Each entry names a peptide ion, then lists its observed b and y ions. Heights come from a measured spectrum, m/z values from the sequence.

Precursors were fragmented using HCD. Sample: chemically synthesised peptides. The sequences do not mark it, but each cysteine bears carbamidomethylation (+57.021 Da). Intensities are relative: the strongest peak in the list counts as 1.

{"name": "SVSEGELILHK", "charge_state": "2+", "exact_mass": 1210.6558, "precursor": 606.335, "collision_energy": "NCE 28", "peaks": [[147.113, 0.26, "y1"], [187.108, 0.58, "b2"], [274.140, 0.14, "b3"], [284.172, 0.20, "y2"], [397.256, 0.22, "y3"], [405.248, 0.05, "y7²⁺"], [510.340, 0.11, "y4"], [513.285, 1.00, "y9²⁺"], [623.424, 0.13, "y5"], [809.488, 0.43, "y7"], [815.415, 0.06, "b8"], [938.531, 0.19, "y8"], [1025.563, 0.99, "y9"]]}

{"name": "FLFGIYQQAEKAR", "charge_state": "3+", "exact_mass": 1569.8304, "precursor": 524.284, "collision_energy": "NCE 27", "peaks": [[175.119, 0.01, "y1"], [246.156, 0.01, "y2"], [261.160, 0.16, "b2"], [351.698, 0.01, "y6²⁺"], [374.251, 0.02, "y3"], [408.228, 0.01, "b3"], [415.728, 0.01, "y7²⁺"], [465.250, 0.01, "b4"], [497.259, 0.13, "y8²⁺"], [503.294, 0.01, "y4"], [553.801, 0.06, "y9²⁺"], [574.331, 0.03, "y5"], [578.334, 0.01, "b5"], [582.312, 0.31, "y10²⁺"], [655.846, 1.00, "y11²⁺"], [702.389, 0.04, "y6"], [712.388, 0.08, "y12²⁺"], [830.448, 0.04, "y7"], [993.511, 0.04, "y8"], [1106.595, 0.01, "y9"]]}

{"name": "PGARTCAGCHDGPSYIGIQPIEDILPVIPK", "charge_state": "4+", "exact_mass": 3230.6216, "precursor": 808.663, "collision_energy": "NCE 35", "peaks": [[147.113, 0.30, "y1"], [155.081, 0.15, "b2"], [226.119, 0.15, "b3"], [244.166, 1.00, "y2"], [357.250, 0.15, "y3"], [534.727, 0.08, "b10²⁺"], [553.371, 0.50, "y5"], [586.588, 0.04, "b17³⁺"], [592.240, 0.33, "b11²⁺"], [620.751, 0.29, "b12²⁺"], [666.455, 0.13, "y6"], [669.277, 0.16, "b13²⁺"], [712.793, 0.40, "b14²⁺"], [794.325, 0.49, "b15²⁺"], [850.867, 0.29, "b16²⁺"], [879.378, 0.90, "b17²⁺"], [935.920, 0.25, "b18²⁺"], [999.949, 0.20, "b19²⁺"], [1023.608, 0.16, "y9"], [1068.446, 0.08, "b10"], [1183.473, 0.22, "b11"], [1233.745, 0.15, "y11"], [1240.495, 0.07, "b12"]]}

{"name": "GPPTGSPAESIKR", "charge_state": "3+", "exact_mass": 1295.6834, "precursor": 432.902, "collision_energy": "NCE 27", "peaks": [[155.081, 0.24, "b2"], [175.119, 0.03, "y1"], [252.134, 0.02, "b3"], [252.169, 0.01, "y4²⁺"], [303.214, 0.01, "y2"], [316.690, 0.01, "y5²⁺"], [352.208, 0.01, "y6²⁺"], [353.182, 0.01, "b4"], [400.735, 0.12, "y7²⁺"], [410.203, 0.01, "b5"], [416.298, 0.01, "y3"], [444.251, 0.03, "y8²⁺"], [472.762, 0.07, "y9²⁺"], [497.235, 0.01, "b6"], [503.330, 0.04, "y4"], [523.285, 0.13, "y10²⁺"], [571.812, 1.00, "y11²⁺"], [632.373, 0.03, "y5"], [665.325, 0.01, "b8"], [703.410, 0.02, "y6"], [800.462, 0.19, "y7"], [887.495, 0.02, "y8"], [944.516, 0.10, "y9"], [1045.564, 0.06, "y10"]]}

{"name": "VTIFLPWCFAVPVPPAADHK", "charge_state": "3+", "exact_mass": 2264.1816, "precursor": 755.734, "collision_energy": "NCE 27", "peaks": [[147.113, 0.01, "y1"], [201.123, 0.13, "b2"], [284.172, 0.06, "y2"], [314.207, 0.05, "b3"], [319.666, 0.01, "y6²⁺"], [368.193, 0.39, "y7²⁺"], [461.276, 0.08, "b4"], [466.253, 0.11, "y9²⁺"], [515.788, 0.02, "y10²⁺"], [574.360, 0.09, "b5"], [638.326, 0.05, "y6"], [671.413, 0.01, "b6"], [735.378, 0.69, "y7"], [797.895, 0.01, "y14²⁺"], [834.447, 0.01, "y8"], [846.422, 0.52, "y15²⁺"], [902.964, 0.18, "y16²⁺"], [931.500, 1.00, "y9"], [976.498, 0.15, "y17²⁺"], [1017.523, 0.05, "b8"], [1030.568, 0.10, "y10"], [1033.040, 0.13, "y18²⁺"], [1083.564, 0.06, "y19²⁺"], [1101.605, 0.04, "y11"], [1164.591, 0.04, "b9"], [1235.628, 0.10, "b10"], [1248.674, 0.04, "y12"], [1334.697, 0.03, "b11"], [1408.704, 0.03, "y13"]]}

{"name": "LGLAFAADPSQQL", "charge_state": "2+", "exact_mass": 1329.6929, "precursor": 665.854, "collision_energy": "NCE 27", "peaks": [[132.102, 0.31, "y1"], [171.113, 0.09, "b2"], [260.160, 0.64, "y2"], [284.197, 0.47, "b3"], [355.234, 0.42, "b4"], [388.219, 0.11, "y3"], [475.251, 0.04, "y4"], [502.302, 0.39, "b5"], [572.304, 1.00, "y5"], [573.340, 0.48, "b6"], [644.377, 0.43, "b7"], [687.331, 0.39, "y6"], [758.368, 0.08, "y7"], [759.404, 0.74, "b8"], [829.405, 0.15, "y8"], [856.456, 0.05, "b9"], [943.488, 0.18, "b10"], [976.473, 0.11, "y9"], [1047.510, 0.04, "y10"], [1071.547, 0.28, "b11"], [1199.605, 0.11, "b12"]]}

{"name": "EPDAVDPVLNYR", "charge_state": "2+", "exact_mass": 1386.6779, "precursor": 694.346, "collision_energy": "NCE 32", "peaks": [[175.119, 0.04, "y1"], [227.103, 0.01, "b2"], [338.182, 0.04, "y2"], [342.130, 0.01, "b3"], [381.219, 0.05, "y6²⁺"], [413.167, 0.03, "b4"], [438.732, 0.01, "y7²⁺"], [452.225, 0.08, "y3"], [488.267, 0.01, "y8²⁺"], [512.235, 0.01, "b5"], [565.309, 0.09, "y4"], [627.262, 0.01, "b6"], [629.825, 0.01, "y11²⁺"], [664.378, 0.03, "y5"], [761.430, 1.00, "y6"], [876.457, 0.43, "y7"], [975.526, 0.11, "y8"], [1046.563, 0.03, "y9"], [1161.590, 0.04, "y10"], [1258.643, 0.01, "y11"]]}

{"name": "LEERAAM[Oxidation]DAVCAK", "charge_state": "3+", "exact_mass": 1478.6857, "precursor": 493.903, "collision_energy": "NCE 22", "peaks": [[147.113, 0.01, "y1"], [218.150, 0.01, "y2"], [243.134, 0.22, "b2"], [300.161, 0.01, "b5²⁺"], [335.680, 0.02, "b6²⁺"], [372.177, 0.01, "b3"], [378.181, 0.05, "y3"], [405.678, 0.05, "y7²⁺"], [409.197, 0.11, "b7²⁺"], [441.196, 0.01, "y8²⁺"], [466.711, 0.12, "b8²⁺"], [477.249, 0.18, "y4"], [502.229, 0.07, "b9²⁺"], [548.286, 0.06, "y5"], [554.766, 0.05, "y10²⁺"], [619.287, 1.00, "y11²⁺"], [663.313, 0.17, "y6"], [670.352, 0.06, "b6"], [683.808, 0.76, "y12²⁺"], [810.348, 0.03, "y7"], [932.414, 0.01, "b8"]]}

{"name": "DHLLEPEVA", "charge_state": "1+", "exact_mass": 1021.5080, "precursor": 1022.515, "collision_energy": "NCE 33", "peaks": [[189.123, 0.01, "y2"], [253.093, 0.84, "b2"], [318.166, 0.01, "y3"], [366.177, 1.00, "b3"], [415.219, 0.10, "y4"], [479.261, 0.33, "b4"], [544.261, 0.01, "y5"], [608.304, 0.36, "b5"], [705.357, 0.01, "b6"], [834.399, 0.02, "b7"], [907.488, 0.01, "y8"], [933.468, 0.02, "b8"]]}

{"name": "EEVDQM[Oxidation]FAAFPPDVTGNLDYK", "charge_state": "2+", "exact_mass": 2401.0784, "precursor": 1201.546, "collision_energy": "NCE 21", "peaks": [[147.113, 0.01, "y1"], [310.176, 0.03, "y2"], [425.203, 0.03, "y3"], [601.246, 0.01, "b5"], [709.352, 0.03, "y6"], [748.282, 0.02, "b6"], [810.399, 0.04, "y7"], [895.350, 0.02, "b7"], [966.387, 0.03, "b8"], [1024.495, 0.01, "y9"], [1037.424, 0.08, "b9"], [1072.504, 0.01, "y19²⁺"], [1184.493, 0.17, "b10"], [1218.600, 1.00, "y11"], [1281.546, 0.01, "b11"], [1365.668, 0.19, "y12"], [1436.706, 0.09, "y13"], [1507.743, 0.04, "y14"], [1654.811, 0.02, "y15"], [1801.847, 0.01, "y16"]]}

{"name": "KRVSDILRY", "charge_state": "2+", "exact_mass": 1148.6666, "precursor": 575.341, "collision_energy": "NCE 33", "peaks": [[182.081, 0.99, "y1"], [285.203, 0.20, "b2"], [338.182, 0.14, "y2"], [484.804, 0.29, "b8²⁺"], [564.350, 0.78, "y4"], [586.331, 1.00, "b5"], [699.415, 0.25, "b6"], [812.499, 0.16, "b7"], [865.478, 0.43, "y7"]]}